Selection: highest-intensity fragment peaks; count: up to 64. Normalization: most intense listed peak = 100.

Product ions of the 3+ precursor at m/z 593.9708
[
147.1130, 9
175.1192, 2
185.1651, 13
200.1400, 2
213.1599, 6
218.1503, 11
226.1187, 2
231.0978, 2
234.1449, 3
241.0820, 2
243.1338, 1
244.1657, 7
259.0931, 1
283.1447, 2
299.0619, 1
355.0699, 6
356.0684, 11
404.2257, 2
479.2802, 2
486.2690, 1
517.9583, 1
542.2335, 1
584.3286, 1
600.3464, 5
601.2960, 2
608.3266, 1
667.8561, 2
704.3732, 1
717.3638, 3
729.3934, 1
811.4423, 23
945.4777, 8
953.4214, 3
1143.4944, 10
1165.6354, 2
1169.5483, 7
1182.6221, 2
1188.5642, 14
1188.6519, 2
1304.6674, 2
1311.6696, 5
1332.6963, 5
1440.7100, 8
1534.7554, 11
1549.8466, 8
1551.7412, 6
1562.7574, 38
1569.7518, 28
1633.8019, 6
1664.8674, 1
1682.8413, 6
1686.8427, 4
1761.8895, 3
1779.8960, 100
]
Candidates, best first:
* DDDRIPRPQPAATEAK (prob. 0.90)
Theoretical neutral mass: 1778.8911 Da | Precursor error: -0.3 ppm | Explained intensity: 47% | Cleavages seen: 6 of 15 | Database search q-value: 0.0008 | Protein's organism: Mus musculus | Precursor neutral mass: 1778.891 Da | Order not fixed by the main ion series: D3-I5, P6-T13
Peak annotations:
* 147.11 = y1
* 200.14 = y2-H2O
* 218.15 = y2
* 717.36 = b13++
* 1165.64 = y11
* 1534.76 = a14
* 1549.85 = y14
* 1562.76 = b14
* 1633.80 = b15
* 1664.87 = y15
* 1779.90 = precursor

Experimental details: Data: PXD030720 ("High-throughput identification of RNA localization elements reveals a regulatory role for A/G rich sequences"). Biological source: Mus musculus. Experimental condition: material: RNA pull-down eluate from differentiated neuronal cell lysate; extract: desthiobiotinylated RNA affinity purification. Enzyme used for proteolysis: trypsin. MS/MS acquired on Q Exactive HF. The software merged each recognised isotope cluster into one peak at charge 1.